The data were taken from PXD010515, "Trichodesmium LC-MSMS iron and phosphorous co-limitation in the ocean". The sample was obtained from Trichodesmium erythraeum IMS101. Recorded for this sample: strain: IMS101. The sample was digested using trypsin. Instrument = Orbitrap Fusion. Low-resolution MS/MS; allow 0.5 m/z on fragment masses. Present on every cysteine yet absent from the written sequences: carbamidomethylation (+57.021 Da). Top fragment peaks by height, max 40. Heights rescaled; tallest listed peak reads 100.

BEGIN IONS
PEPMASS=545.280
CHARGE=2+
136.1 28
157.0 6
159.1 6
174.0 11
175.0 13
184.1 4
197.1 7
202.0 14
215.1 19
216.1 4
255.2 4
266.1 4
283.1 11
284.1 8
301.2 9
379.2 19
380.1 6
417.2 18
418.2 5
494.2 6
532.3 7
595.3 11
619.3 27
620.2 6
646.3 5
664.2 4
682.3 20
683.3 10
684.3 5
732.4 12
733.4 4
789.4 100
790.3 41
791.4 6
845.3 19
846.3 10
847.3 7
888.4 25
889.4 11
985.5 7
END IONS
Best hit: NSVGLSDLER, probability 0.99
Modified residues: none; Molecular formula: C44H76N14O18; Matched intensity: 60%; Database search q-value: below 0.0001; Protein match: Exodeoxyribonuclease III (Tery_3564, Q10YM6); Residues: 171-180; Species: Trichodesmium erythraeum; Precursor neutral mass: 1088.545 Da; Residues whose order the peaks leave open: N1-S2, L8-E9
Annotated peaks: 157.0 y1-H2O+ | 174.0 a2+ | 175.0 y1+ | 184.1 b2-H2O+ | 202.0 b2+ | 283.1 b3-H2O+ | 301.2 b3+ | 417.2 y3+ | 418.2 y3+ M+1 | 532.3 y4+ | 619.3 y5+ | 620.2 y5+ M+1 | 732.4 y6+ | 733.4 y6+ M+1 | 789.4 y7+ | 790.3 y7+ M+1 | 888.4 y8+ | 889.4 y8+ M+1